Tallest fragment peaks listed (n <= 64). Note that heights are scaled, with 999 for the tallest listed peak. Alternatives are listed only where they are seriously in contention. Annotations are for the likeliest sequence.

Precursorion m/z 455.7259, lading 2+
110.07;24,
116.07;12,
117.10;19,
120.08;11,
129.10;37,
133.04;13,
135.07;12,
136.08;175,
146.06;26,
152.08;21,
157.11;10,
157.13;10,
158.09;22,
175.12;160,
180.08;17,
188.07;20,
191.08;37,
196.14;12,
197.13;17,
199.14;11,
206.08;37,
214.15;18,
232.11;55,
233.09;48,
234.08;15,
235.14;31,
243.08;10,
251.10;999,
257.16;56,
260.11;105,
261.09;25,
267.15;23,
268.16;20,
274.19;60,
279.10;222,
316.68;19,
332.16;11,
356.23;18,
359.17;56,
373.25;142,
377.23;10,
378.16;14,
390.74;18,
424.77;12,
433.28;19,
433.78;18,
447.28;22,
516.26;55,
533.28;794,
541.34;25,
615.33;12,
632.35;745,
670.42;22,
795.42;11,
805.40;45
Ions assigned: y1 at 175.12; y2 at 274.19; y3 at 373.25; y4 at 533.28; y4²⁺ at 267.15; y5 at 632.35; y5²⁺ at 316.68; y6 at 795.42; b2 at 279.10; b3 at 378.16; y1-H2O at 157.11; y1-NH3 at 158.09; y2-NH3 at 257.16; y3-NH3 at 356.23; y4-NH3 at 516.26; y5-NH3 at 615.33; b2-H2O at 261.09; a2 at 251.10; internal VV at 199.14; internal VC[Carbamidomethyl]-CO at 232.11; internal VC[Carbamidomethyl] at 260.11; internal VC[Carbamidomethyl]V at 359.17; immonium C(cam) at 133.04; immonium Y at 136.08
Best hit: DYVC[Carbamidomethyl]VVR
ID confidence: 99%
Runners-up: -
Precursor mass error: -0.6 ppm; Taxon: Homo sapiens; Precursor neutral mass: 909.437 Da; Order taken from the database: none

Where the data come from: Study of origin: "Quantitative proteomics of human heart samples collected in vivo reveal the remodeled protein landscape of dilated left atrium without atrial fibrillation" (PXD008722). Sample origin: Homo sapiens. Recorded for this sample: material: right atrium biopsy; clinical group: mitral valve regurgitation; fraction: 12. The proteins were cleaved with trypsin. Run on Q Exactive, fragmented with HCD.